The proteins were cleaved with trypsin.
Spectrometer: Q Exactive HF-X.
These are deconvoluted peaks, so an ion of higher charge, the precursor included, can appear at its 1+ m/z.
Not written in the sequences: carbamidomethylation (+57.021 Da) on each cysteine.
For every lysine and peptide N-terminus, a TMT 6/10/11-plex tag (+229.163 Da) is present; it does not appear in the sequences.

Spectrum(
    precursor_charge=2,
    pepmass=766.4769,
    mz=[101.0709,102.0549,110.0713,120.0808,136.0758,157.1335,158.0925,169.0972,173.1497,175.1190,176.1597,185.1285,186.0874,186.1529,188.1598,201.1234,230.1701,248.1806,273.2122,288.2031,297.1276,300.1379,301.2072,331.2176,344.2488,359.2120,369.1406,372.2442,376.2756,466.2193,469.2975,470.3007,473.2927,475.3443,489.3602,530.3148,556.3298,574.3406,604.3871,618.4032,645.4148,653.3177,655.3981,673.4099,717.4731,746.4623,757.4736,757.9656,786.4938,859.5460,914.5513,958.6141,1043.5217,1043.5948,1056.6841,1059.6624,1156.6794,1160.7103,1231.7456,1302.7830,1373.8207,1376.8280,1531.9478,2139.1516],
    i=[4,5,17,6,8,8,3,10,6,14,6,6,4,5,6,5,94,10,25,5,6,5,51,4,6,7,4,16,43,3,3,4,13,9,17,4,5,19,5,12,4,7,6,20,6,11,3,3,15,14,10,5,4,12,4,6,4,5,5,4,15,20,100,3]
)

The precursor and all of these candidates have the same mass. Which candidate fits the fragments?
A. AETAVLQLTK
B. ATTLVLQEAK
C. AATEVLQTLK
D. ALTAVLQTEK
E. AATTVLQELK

Which one? E, AATTVLQELK. For the b and y ions, the match counts are 4 for A, 4 for B, 10 for C, 4 for D and 18 for E.

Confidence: 99%
Peaks accounted for: y1 (376.28) | y2 (489.36) | y3 (618.40) | y4 (746.46) | y5 (859.55) | y6 (958.61) | y7 (1059.66) | y8 (1160.71) | y9 (1231.75) | b1 (301.21) | b2 (372.24) | b3 (473.29) | b4 (574.34) | b5 (673.41) | b6 (786.49) | b7 (914.55) | b8 (1043.59) | b9 (1156.68) | b4-H2O (556.33) | b5-H2O (655.40) | a1 (273.21) | a2 (344.25) | a5 (645.41) | precursor-H2O++ (757.47) | precursor-NH3++ (757.97) | precursor (1531.95) | internal TV (201.12) | immonium Q (101.07) | immonium E (102.05) | cleaved tag (230.17)